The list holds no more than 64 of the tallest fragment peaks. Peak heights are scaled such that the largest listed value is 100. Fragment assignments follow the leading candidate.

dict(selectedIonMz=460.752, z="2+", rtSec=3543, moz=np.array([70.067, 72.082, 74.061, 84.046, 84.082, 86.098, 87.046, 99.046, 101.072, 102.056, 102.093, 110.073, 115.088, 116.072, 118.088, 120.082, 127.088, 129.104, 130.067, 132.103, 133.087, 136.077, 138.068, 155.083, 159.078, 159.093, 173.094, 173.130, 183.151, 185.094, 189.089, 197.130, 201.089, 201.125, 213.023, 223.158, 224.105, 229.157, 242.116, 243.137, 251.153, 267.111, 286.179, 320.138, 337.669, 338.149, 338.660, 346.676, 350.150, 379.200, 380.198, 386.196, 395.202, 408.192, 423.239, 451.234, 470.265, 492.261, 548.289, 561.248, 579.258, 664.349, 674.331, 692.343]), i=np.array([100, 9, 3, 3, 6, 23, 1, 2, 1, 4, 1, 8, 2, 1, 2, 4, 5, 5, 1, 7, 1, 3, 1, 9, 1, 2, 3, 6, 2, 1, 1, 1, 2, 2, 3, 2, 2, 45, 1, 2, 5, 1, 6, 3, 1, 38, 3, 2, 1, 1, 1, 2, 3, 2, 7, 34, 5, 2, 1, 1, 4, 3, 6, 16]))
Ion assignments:
70.07: immonium P
229.16: y2+
338.15: b3+
451.23: b4+
86.10: immonium L/I
692.34: b7+
155.08: internal-GP
110.07: immonium H
423.24: a4+
132.10: y1+
286.18: y3+
674.33: b7-H2O+
251.15: internal-HI
127.09: internal-GP-CO
470.27: y5+
102.06: immonium E
173.09: a2+
320.14: b3-H2O+
395.20: b8++
84.05: immonium E-H2O
664.35: a7+
346.68: b7++
201.09: b2+
223.16: internal-HI-CO
386.20: b8-H2O++
224.11: internal-PSG-H2O
337.67: b7-H2O++
242.12: internal-PSG
548.29: b5+
380.20: internal-EHI
185.09: internal-PS
267.11: internal-EH
Potential peptides:
* AEHIPSGPL (high, 99%)
Chemical formula: C41H65N11O13
Share of listed intensity explained: 81%
Backbone bonds with an ion: 7 of 8
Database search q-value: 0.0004
Protein match: Protein PRRC2C (PRRC2C, Q9Y520)
Position in protein: 1228-1236
Measured neutral mass: 919.489 Da
Order not shown by the fragments: A1-E2

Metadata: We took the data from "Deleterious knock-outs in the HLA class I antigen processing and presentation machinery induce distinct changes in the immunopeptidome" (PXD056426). The sample material stems from Homo sapiens. Experimental condition: strain: HAP1; material: cultured cells; extract: HLA class I immunopeptides (W6/32 immunoprecipitation). The workflow contained no protease digestion step. Fragment spectra were generated by HCD and measured on Q Exactive HF.